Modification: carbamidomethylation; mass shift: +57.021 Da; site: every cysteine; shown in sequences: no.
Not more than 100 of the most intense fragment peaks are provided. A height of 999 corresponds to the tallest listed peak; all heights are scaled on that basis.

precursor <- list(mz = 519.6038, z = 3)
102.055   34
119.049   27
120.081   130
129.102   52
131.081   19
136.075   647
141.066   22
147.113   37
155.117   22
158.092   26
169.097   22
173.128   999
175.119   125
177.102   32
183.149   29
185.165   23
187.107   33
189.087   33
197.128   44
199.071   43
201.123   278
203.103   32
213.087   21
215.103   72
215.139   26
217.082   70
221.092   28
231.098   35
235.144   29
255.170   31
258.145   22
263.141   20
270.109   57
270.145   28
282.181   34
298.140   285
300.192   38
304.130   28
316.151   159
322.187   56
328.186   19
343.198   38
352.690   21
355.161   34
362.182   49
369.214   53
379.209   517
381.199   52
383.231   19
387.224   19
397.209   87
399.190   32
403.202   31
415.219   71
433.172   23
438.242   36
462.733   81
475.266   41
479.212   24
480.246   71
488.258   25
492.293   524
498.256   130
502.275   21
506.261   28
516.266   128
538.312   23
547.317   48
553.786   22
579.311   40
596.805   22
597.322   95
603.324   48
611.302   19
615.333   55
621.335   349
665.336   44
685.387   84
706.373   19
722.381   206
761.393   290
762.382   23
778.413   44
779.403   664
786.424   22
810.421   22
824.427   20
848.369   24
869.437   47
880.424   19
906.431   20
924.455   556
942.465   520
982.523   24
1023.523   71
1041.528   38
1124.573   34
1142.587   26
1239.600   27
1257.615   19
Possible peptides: {"SLVDTVYGTELGFR": "secure"}
Chemical formula: C70H109N17O23 | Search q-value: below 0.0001 | Precursor neutral mass: 1555.790 Da | Order not shown by the fragments: S1-L2
Fragment annotation: 102.055 (imm(E)) | 120.081 (imm(F)) | 136.075 (imm(Y)) | 158.092 (y1-NH3) | 173.128 (a2) | 175.119 (y1) | 187.107 (internal-VD-CO) | 189.087 (internal-DT-CO) | 199.071 (internal-DT-H2O) | 201.123 (b2) | 203.103 (internal-TE-CO) | 213.087 (internal-TE-H2O) | 215.103 (internal-VD) | 217.082 (internal-DT) | 221.092 (internal-YG) | 231.098 (internal-TE) | 235.144 (internal-VY-CO) | 263.141 (internal-VY) | 282.181 (b3-H2O) | 298.140 (internal-VDT-H2O) | 300.192 (b3) | 316.151 (internal-VDT) | 322.187 (y2) | 328.186 (internal-LVD) | 352.690 (y6-H2O²⁺) | 362.182 (y3-NH3) | 379.209 (y3) | 381.199 (y7-H2O²⁺) | 387.224 (a4) | 397.209 (b4-H2O) | 415.219 (b4) | 462.733 (y8-H2O²⁺) | 475.266 (y4-NH3) | 479.212 (internal-DTVY) | 492.293 (y4) | 498.256 (b5-H2O) | 516.266 (b5) | 597.322 (b6-H2O) | 603.324 (y5-H2O) | 615.333 (b6) | 621.335 (y5) | 722.381 (y6) | 761.393 (y7-H2O) | 762.382 (y7-NH3) | 779.403 (y7) | 924.455 (y8-H2O) | 942.465 (y8) | 1023.523 (y9-H2O) | 1041.528 (y9) | 1124.573 (y10-H2O) | 1142.587 (y10) | 1239.600 (y11-H2O) | 1257.615 (y11)

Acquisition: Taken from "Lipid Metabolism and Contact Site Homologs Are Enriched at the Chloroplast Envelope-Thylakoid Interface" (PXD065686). Organism of origin: Lathyrus oleraceus. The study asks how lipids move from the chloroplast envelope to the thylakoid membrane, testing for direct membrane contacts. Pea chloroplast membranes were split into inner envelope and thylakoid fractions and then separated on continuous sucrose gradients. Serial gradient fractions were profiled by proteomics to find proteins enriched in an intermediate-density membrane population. For digestion, trypsin was used. Instrument of acquisition: Orbitrap Eclipse.